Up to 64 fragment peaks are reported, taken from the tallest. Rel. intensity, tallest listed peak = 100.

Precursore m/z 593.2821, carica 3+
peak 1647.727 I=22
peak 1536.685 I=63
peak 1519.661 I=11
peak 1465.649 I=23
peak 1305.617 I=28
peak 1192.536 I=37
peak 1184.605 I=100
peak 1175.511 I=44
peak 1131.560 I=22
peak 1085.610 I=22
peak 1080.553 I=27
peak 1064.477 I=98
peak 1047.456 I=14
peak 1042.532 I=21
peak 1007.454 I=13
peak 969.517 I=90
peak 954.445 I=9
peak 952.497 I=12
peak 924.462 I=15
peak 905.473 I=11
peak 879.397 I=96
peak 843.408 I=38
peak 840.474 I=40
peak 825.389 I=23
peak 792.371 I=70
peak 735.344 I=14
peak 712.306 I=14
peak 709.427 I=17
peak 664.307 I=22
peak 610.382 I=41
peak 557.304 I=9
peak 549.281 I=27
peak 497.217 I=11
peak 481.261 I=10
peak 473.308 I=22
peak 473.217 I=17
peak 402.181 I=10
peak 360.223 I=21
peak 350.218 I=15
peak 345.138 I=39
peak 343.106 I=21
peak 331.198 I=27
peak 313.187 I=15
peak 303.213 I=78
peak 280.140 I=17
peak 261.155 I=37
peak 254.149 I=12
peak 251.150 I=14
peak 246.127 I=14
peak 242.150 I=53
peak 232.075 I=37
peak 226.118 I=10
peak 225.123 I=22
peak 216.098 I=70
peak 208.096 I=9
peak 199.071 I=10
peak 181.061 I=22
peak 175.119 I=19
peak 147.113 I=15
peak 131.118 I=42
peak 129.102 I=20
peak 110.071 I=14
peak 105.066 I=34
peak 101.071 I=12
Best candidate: LQAC[+57.0215]LQGQSGADMDKR (99%)
Mods: carbamidomethylation on C4
Chemical formula: C70H120N24O26S2
Precursor mass error: -0.1 ppm
Explained intensity: 49%
Backbone bonds with an ion: 13 of 15
Neutral mass: 1776.824 Da
Order not fixed by the main ion series: L1-Q2, M13-D14
Assignments:
ion	m/z
y1	175.119
y2	303.213
y4	549.281
y5	664.307
y6	735.344
y7	792.371
y8	879.397
y9	1007.454
y10	1064.477
y11	1192.536
y12	1305.617
y13	1465.649
y14	1536.685
b2	242.150
b3	313.187
b4	473.217
y10-NH3	1047.456
y11-NH3	1175.511
y14-NH3	1519.661
y15-NH3	1647.727
b2-NH3	225.123
int. QS	216.098
int. AC[+57.0215]	232.075
int. C[+57.0215]LQ	402.181
imm Q	101.071

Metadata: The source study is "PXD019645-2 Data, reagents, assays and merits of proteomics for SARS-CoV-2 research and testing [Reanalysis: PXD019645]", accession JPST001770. Digestion enzyme: trypsin. MS instrument: Orbitrap Fusion Lumos.